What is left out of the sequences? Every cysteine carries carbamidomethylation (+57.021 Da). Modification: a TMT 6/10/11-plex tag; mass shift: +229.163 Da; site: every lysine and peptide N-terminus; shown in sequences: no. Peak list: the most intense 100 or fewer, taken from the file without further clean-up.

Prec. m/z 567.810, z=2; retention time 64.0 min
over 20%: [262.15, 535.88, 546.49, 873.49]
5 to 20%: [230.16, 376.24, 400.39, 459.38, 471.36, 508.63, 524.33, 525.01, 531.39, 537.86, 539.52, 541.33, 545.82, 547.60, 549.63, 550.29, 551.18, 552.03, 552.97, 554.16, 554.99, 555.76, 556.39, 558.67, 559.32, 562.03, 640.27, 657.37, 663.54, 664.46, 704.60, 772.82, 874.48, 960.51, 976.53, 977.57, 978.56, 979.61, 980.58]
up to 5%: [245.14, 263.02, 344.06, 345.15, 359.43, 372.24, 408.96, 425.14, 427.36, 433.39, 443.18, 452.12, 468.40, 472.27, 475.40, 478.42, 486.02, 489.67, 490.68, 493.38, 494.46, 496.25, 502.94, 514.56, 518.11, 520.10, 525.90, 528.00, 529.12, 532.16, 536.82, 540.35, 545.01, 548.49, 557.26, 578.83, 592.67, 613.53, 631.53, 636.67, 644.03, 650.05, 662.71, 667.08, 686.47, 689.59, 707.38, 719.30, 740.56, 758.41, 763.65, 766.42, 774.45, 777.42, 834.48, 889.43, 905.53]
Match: AAVWTDSR (0.98)
PTMs: only the fixed ones
Theoretical neutral mass: 1133.6032 Da
From protein: Xaa-Pro aminopeptidase 2 (Xpnpep2, B1AVD1)
Location: 109-116
Organism: Mus musculus
Precursor neutral mass: 1133.605 Da
Order taken from the database: none
Fragment annotation: y2 = 262.15, b2 = 372.24, b3 = 471.36, prec-H2O++ = 558.67, b4 = 657.37, b5 = 758.41, y7 = 834.48, b6 = 873.49, b6 M+1 = 874.48, b7 = 960.51

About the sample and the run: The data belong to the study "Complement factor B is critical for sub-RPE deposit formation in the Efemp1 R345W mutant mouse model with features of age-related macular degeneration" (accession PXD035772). Derived from Mus musculus. Proteins were proteolysed with trypsin. Precursors were fragmented using CID; instrument: Orbitrap Fusion Lumos. Fragment tolerance: 0.5 m/z.